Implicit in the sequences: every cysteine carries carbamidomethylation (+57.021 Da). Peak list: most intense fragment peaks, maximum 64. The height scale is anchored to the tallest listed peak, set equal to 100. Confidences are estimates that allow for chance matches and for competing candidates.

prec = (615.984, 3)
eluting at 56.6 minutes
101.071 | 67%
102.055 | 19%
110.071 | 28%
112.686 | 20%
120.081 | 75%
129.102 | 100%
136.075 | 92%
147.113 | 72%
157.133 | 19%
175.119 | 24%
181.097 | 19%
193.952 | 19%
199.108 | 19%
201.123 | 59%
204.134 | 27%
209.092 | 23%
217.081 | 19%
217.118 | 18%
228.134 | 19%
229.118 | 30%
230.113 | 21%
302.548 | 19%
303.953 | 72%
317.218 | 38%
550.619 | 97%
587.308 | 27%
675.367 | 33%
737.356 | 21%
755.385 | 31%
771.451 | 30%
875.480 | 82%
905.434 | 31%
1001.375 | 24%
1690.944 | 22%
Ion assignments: y1-H2O (129.10); y9 (875.48); y1 (147.11); immonium Q (101.07); y3 (317.22); y7 (675.37); y2 (204.13); b2 (228.13)
Shortlist:
  VQQM[Oxidation]GVNPTSIDSGVIGK: 0.90
Modifications: oxidation on M4
Elemental formula: C77H132N22O28S
Explained intensity: 33%
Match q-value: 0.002
From protein: Aprataxin (Aptx, Q7TQC5)
Protein positions: 64-81
Taxon: Mus musculus
Order taken from the database: V1-Q2, Q3-T9, S10-I11, D12-V15

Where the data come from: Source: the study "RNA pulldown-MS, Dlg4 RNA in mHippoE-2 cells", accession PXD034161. The analysed material came from Mus musculus. Conditions of this sample: strain: mHippoE-2; material: hippocampal cell line lysate; extract: RNA pulldown, streptavidin-agarose, biotin elution. Proteolytic enzyme: trypsin. Instrument | Q Exactive HF.